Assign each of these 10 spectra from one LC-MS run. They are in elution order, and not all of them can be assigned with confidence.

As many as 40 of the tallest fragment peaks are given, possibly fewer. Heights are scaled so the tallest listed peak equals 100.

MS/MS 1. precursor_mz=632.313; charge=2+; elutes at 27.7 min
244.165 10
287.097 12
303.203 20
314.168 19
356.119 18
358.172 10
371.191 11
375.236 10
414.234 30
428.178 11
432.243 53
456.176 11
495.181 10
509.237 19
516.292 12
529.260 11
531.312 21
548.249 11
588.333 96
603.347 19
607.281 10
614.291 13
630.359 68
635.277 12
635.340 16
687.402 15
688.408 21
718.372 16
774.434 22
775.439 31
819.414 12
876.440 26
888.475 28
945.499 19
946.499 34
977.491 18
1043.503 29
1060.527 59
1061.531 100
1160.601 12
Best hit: QGTTGTDIDSIR (0.99)
Formula: C50H86N16O22
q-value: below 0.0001
Order taken from the database: Q1-T3, I8-D9, S10-R12
Marked peaks: 1060.53 (y10-H2O), 876.44 (y8), 603.35 (y5), 977.49 (y9), 718.37 (y6), 819.41 (y7), 428.18 (b5-NH3), 375.24 (y3)

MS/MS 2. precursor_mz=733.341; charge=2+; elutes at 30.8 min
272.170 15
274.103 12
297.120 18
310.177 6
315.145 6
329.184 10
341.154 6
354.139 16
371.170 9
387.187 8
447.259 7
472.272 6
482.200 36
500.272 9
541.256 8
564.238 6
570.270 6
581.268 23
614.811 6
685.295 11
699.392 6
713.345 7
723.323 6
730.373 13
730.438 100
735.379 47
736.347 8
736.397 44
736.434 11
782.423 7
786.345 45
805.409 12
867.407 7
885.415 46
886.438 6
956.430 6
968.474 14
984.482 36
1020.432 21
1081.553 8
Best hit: (-17.03)-QGQGQVVTC(+57.02)SGAYK (0.99)
Formula: C61H96N18O22S
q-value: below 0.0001
Order taken from the database: Q1-Q3, C9-A12, Y13-K14
Marked peaks: 885.42 (y8), 786.35 (y7), 984.48 (y9), 482.20 (b5), 581.27 (b6), 297.12 (b3), 354.14 (b4), 685.30 (y6), 371.17 (int(GQGQ)), 867.41 (y8-H2O), 310.18 (y2), 564.24 (b6-NH3)

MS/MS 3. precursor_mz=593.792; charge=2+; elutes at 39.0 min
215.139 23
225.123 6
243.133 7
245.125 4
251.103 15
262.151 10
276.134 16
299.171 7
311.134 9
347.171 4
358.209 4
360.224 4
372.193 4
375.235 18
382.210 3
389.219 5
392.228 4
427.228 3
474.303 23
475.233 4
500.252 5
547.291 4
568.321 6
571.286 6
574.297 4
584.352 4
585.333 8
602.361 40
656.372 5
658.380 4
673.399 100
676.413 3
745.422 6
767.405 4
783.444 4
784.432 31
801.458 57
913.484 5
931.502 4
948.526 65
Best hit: DYYSNALAAAK (0.90)
Formula: C53H79N13O18
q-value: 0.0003
Order taken from the database: D1-Y3, N5-L7, A8-K11
Marked peaks: 251.10 (a2), 745.42 (y8), 658.38 (y7), 360.22 (y4)

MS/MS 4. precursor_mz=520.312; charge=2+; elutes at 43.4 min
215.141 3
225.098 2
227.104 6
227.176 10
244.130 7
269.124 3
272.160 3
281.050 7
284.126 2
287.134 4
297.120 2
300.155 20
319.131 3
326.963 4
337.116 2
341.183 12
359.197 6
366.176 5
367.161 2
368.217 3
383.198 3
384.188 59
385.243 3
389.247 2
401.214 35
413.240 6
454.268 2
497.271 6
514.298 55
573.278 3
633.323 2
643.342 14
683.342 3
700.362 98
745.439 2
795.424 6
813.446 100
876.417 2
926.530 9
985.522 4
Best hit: LLLGEIPER (0.99)
Formula: C47H82N12O14
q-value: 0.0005
Order taken from the database: P7-R9
Marked peaks: 813.45 (y7), 700.36 (y6), 384.19 (y3-NH3), 514.30 (y4), 401.21 (y3), 300.16 (int(LGE)), 643.34 (y5), 227.18 (b2), 926.53 (y8), 227.10 (int(PE)), 413.24 (int(LLGE)), 497.27 (y4-NH3), 287.13 (y2-NH3), 683.34 (y6-NH3)

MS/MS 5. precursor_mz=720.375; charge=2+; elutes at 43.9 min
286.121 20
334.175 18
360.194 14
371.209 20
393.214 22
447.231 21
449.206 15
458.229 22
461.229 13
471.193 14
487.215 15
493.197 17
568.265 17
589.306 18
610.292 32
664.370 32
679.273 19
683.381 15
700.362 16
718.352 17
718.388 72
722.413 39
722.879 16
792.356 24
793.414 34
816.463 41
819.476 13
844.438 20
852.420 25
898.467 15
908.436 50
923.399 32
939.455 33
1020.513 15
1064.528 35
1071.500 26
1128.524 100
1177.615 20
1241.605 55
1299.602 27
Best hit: VVIGYDEGTIM(+15.99)VK (0.99)
Formula: C64H106N14O21S
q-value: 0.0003
Order taken from the database: G8-I10, M11-K13
Marked peaks: 1128.52 (y10), 1241.61 (y11), 908.44 (y8), 1064.53 (y10-CH4SO), 793.41 (y7), 664.37 (y6), 1071.50 (y9), 393.21 (y3), 844.44 (y8-CH4SO), 334.18 (int(IGY)), 360.19 (int(IM(+15.99)V))

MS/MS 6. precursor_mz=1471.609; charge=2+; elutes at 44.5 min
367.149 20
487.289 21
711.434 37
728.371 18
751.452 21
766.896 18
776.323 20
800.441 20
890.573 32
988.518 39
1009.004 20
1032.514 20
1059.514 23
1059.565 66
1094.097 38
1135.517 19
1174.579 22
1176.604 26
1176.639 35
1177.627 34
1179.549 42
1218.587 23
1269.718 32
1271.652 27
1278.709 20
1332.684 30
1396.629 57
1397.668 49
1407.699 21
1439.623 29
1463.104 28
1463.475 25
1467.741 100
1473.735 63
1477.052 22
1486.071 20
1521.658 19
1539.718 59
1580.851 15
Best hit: GEETQEM(+15.99)QEEEEESSDPVFDNAIQR (0.60); alternatively anything else (0.40)
Marked peaks: 1059.57 (y9), 1463.10 (p-NH3++), 1174.58 (y10), 487.29 (y4)

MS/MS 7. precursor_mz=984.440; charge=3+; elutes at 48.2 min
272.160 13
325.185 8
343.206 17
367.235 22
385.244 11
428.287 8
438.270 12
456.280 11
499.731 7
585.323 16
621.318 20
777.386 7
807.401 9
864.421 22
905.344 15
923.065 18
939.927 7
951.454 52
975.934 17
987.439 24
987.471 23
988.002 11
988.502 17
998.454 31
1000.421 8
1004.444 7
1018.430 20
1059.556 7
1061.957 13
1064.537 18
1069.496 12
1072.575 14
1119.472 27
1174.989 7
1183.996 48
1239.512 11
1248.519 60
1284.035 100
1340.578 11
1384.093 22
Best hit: ALSIAEEDDEEDDTVHLAPDNVDDAPR (0.99)
Formula: C121H187N33O53
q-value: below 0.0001
Order taken from the database: A1-L2, E11-L17, P19-D24, P26-R27
Marked peaks: 1284.04 (y23++), 1248.52 (y22++), 1184.00 (y21++), 998.45 (y9), 1119.47 (y20++), 1384.09 (y25++), 367.24 (b4-H2O), 923.07 (y25+++), 343.21 (y3), 585.32 (b6), 272.16 (b3), 1061.96 (y19++), 1069.50 (y10), 438.27 (b5-H2O), 385.24 (b4), 456.28 (b5), 1239.51 (y22-H2O++), 1340.58 (b25++), 428.29 (a5), 1004.44 (y18++), 1174.99 (y21-H2O++), 939.93 (y17++), 499.73 (y9++)

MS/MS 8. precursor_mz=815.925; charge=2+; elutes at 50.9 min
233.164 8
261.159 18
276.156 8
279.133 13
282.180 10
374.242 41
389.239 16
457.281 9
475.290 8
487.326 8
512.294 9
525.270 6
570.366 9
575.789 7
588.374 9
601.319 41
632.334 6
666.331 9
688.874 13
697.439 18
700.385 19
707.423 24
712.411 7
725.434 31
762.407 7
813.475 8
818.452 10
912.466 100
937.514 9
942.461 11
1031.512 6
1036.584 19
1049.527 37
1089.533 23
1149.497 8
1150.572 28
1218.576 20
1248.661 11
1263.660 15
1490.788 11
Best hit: ISVLEFDDSIHSLR (0.90)
Formula: C72H115N19O24
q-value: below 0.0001
Order taken from the database: I1-V3, S9-I10, H11-R14
Marked peaks: 1089.53 (y9), 1218.58 (y10), 942.46 (y8), 282.18 (b3-H2O), 666.33 (y11++), 512.29 (y4), 712.41 (y6)

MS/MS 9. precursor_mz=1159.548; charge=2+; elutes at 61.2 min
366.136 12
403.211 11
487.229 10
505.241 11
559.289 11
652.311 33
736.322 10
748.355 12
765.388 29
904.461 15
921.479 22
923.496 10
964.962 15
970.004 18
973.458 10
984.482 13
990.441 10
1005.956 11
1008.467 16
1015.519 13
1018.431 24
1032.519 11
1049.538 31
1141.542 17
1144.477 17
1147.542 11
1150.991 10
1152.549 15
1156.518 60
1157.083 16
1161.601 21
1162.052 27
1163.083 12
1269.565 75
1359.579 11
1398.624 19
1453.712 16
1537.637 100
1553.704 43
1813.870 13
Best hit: AYGNVFIGVQPTFGYEGDPMR (0.90)
Formula: C106H152N26O31S
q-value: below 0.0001
Order taken from the database: A1-V5, G8-V9, P11-D18, P19-R21
Marked peaks: 1269.57 (y11), 1553.70 (y14), 652.31 (b6), 1049.54 (b10), 765.39 (b7), 921.48 (b9), 904.46 (b9-NH3), 1813.87 (y16), 748.36 (b7-NH3), 1032.52 (b10-NH3), 403.21 (y3), 505.24 (b5), 487.23 (b5-H2O)

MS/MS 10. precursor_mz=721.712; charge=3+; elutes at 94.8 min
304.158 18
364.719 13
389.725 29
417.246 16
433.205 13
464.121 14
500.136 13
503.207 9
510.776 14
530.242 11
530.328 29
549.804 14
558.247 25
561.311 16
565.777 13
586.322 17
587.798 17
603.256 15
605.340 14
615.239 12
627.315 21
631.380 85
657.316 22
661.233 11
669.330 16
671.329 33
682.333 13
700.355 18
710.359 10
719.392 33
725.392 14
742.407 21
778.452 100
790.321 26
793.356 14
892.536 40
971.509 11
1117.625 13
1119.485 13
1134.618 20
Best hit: GLEEEIVTSANEIFTLLER (0.90)
Formula: C95H155N23O34
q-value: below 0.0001
Order taken from the database: G1-E5, V7-A10, N11-I13, E18-R19
Marked peaks: 778.45 (y6), 631.38 (y5), 671.33 (b6), 389.73 (y6++), 530.33 (y4), 558.25 (b5), 1134.62 (y9), 304.16 (y2), 417.25 (y3)

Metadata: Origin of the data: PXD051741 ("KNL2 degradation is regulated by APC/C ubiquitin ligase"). This one is from Arabidopsis thaliana. Conditions of this sample: extract: IgG bead affinity purification, in-gel tryptic digest. Protease: trypsin. Data were collected on maXis.